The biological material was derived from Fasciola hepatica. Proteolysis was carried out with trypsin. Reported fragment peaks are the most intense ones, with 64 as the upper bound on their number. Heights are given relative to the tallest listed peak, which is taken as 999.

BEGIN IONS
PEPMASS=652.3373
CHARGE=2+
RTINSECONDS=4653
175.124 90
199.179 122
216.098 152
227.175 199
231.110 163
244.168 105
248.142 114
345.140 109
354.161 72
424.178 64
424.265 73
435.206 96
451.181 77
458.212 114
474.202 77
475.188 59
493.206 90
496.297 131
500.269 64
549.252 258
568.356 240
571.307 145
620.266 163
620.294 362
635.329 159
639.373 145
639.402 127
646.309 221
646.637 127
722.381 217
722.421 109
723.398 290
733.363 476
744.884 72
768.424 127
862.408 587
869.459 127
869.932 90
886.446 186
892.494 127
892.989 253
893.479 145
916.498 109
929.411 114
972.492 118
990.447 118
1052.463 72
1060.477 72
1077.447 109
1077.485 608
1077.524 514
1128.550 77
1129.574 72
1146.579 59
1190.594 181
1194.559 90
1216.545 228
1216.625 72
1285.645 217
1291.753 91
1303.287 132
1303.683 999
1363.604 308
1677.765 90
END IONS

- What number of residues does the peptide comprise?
  Number of residues: 11.

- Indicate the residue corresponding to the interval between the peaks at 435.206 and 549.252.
  The match is asparagine (N): gap 114.046, residue mass 114.043.

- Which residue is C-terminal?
  Arginine [R].

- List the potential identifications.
  LLSQELANMER, probability 0.99

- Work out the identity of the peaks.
  a2 199.179
b2 227.175
int(SQE) 345.140
y3 435.206
y4 549.252
b5 571.307
y5 620.294
y6 733.363
y7 862.408
b8 869.459
y9-17 1060.477
y9 1077.485
b10 1129.574
y10 1190.594

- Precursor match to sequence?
  The mass error is -0.1 ppm, as the calculated m/z is 652.3374.